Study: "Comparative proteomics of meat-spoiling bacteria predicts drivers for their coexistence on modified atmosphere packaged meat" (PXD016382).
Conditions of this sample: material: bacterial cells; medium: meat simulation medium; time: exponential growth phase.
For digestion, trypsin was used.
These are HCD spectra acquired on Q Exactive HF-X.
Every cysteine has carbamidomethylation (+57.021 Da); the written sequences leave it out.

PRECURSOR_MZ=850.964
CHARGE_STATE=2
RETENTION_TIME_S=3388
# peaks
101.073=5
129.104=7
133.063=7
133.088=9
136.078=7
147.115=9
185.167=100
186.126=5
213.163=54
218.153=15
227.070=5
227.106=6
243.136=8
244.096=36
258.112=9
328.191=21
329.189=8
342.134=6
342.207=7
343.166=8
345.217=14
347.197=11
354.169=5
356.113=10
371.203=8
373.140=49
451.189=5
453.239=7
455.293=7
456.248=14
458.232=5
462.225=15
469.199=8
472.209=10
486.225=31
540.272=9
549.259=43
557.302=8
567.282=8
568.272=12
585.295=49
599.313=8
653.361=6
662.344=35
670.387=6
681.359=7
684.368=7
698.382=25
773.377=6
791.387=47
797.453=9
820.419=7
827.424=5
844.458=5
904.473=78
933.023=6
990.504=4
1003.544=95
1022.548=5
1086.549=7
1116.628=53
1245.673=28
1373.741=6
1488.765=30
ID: LVDQEIVLEISDEAK
Confidence in the match: 0.99
Modifications: none
Molecular formula: C74H125N17O28
Taxon: Carnobacterium maltaromaticum
Neutral mass: 1699.913 Da
Ion assignments: 101.073: imm Q | 129.104: y1-H2O | 147.115: y1 | 185.167: a2 | 213.163: b2 | 218.153: y2 | 243.136: internal-EI | 244.096: internal-DQ | 258.112: internal-QE | 328.191: b3 | 329.189: y3-H2O | 342.207: internal-EIV | 343.166: internal-VDQ | 347.197: y3 | 373.140: internal-DQE | 455.293: internal-EIVL | 456.248: b4 | 462.225: y4 | 472.209: internal-VDQE | 486.225: internal-DQEI | 549.259: y5 | 557.302: a5 | 567.282: b5-H2O | 568.272: b5-NH3 | 585.295: b5 | 662.344: y6 | 670.387: a6 | 681.359: b6-NH3 | 698.382: b6 | 773.377: y7-H2O | 791.387: y7 | 797.453: b7 | 904.473: y8 | 1003.544: y9 | 1022.548: b9-NH3 | 1116.628: y10 | 1245.673: y11 | 1373.741: y12 | 1488.765: y13